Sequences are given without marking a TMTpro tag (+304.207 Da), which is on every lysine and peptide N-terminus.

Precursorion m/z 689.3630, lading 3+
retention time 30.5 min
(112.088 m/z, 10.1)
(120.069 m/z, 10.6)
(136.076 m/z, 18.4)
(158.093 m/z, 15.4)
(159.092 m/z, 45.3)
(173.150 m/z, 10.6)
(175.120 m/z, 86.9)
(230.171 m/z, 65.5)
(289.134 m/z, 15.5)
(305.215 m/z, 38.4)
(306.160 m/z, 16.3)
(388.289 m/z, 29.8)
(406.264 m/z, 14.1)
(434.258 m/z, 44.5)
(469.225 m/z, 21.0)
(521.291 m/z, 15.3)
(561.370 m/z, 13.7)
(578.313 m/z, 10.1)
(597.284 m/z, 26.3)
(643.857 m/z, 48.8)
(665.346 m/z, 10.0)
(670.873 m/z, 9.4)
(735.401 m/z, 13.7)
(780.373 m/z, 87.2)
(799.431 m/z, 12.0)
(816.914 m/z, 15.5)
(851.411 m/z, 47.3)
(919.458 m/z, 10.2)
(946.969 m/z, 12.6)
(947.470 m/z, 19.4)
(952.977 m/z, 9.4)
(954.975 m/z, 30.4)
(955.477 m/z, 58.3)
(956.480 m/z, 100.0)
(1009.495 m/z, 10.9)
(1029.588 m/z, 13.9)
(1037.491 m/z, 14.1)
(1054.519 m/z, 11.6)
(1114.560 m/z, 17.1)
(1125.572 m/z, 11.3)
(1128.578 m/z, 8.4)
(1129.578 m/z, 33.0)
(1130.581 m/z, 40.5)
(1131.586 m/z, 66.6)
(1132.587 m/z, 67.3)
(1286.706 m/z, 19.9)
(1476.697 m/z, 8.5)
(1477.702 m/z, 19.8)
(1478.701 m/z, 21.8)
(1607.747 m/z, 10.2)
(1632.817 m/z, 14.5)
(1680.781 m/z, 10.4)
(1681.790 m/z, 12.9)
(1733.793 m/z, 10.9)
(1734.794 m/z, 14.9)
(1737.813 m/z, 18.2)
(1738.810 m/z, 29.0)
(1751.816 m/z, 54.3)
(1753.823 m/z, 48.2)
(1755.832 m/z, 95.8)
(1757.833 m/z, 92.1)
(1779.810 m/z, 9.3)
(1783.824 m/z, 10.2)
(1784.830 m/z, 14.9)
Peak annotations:
m/z 175.12: y1 +R
m/z 306.16: y2 +M
m/z 469.23: y3 +Y
m/z 597.28: y4 +Q
m/z 1029.59: y5 +K
m/z 1286.71: y7 +AW
m/z 643.86: y7++
m/z 1632.82: y11
m/z 816.91: y11++
m/z 434.26: b1 +E
m/z 521.29: b2 +S
m/z 578.31: b3 +G
m/z 665.35: b4 +S
m/z 780.37: b5 +D
m/z 851.41: b6 +A
m/z 1037.49: b7 +W
m/z 735.40: b8++ +K
m/z 799.43: b9++ +Q
m/z 158.09: y1-NH3
m/z 289.13: y2-NH3
m/z 406.26: a1
m/z 1009.50: a7
m/z 112.09: imm. R-NH3
m/z 136.08: imm. Y
m/z 159.09: imm. W
m/z 305.22: intact tag
Candidate peptides:
1) ESGSDAWKQYMR: 0.99
Calculated monoisotopic mass: 2065.0548 Da | Precursor mass error: +6.0 ppm | Share of listed intensity explained: 38% | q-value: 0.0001 | From protein: Alpha-aminoadipic semialdehyde dehydrogenase (Aldh7a1, Q9DBF1) | Protein positions: 507-518 | Observed mass: 2065.067 Da | Order taken from the database: none

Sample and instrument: Organism of origin: Mus musculus. Recorded for this sample: run type: fraction series; material: liver; fraction: 48. Digestion was done with trypsin. Recorded with HCD fragmentation (instrument: Orbitrap Exploris 480).